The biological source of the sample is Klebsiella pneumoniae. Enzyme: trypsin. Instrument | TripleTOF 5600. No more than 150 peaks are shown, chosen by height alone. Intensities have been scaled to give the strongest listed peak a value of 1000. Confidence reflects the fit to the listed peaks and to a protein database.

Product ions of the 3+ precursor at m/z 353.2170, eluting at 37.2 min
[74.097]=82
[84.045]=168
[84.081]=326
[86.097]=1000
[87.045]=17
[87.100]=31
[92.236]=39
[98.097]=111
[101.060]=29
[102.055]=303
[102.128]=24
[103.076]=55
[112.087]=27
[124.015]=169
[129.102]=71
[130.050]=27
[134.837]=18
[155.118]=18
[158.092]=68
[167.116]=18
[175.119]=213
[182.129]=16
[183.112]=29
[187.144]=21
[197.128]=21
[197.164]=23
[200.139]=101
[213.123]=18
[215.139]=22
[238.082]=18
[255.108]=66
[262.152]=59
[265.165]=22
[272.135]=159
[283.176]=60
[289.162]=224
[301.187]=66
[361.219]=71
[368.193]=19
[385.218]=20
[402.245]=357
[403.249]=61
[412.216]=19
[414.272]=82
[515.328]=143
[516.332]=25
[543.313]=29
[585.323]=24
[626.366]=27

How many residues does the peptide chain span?
Its length is 9 residues.

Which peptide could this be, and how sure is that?
KATIELLNR
Confidence: 99%
Next best: none found

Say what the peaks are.
mz,ion
84.045,imm E-H2O
84.081,imm K-NH3
86.097,imm L/I
87.100,imm L/I M+1
102.055,imm E
112.087,imm R-NH3
158.092,y_1-NH3
175.119,y_1
182.129,b_2-H2O
183.112,b_2-NH3
187.144,internal TI-CO
197.128,internal TI-H2O
200.139,b_2
215.139,internal TI
272.135,y_2-NH3
283.176,b_3-H2O
289.162,y_2
301.187,b_3
385.218,y_3-NH3
402.245,y_3
403.249,y_3 M+1
414.272,b_4
515.328,y_4
516.332,y_4 M+1
543.313,b_5
626.366,y_5-H2O